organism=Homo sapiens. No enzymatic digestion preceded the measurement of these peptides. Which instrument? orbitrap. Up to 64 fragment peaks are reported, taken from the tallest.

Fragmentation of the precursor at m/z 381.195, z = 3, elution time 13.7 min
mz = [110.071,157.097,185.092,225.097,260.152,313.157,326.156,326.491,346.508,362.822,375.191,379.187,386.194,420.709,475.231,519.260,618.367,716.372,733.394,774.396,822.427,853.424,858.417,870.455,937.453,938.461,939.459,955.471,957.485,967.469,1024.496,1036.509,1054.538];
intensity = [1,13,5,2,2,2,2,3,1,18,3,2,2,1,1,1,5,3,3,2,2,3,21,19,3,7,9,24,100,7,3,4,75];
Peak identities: {"H immonium": 110.071, "a2+": 157.097, "b2+": 185.092, "internal SH": 225.097, "precursor-H2O+++": 375.191, "y9-NH3++": 519.260, "y5+": 618.367, "y6-NH3+": 716.372, "y6+": 733.394, "y7-NH3+": 853.424, "y7+": 870.455, "y8+": 957.485, "b9+": 1024.496, "y9+": 1054.538}
Proposed sequence: SPSHDRSRTV, probability 99%
Elemental formula: C45H76N18O17
Calculated mass: 1140.5636 Da
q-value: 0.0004
Species: Homo sapiens
Observed mass: 1140.563 Da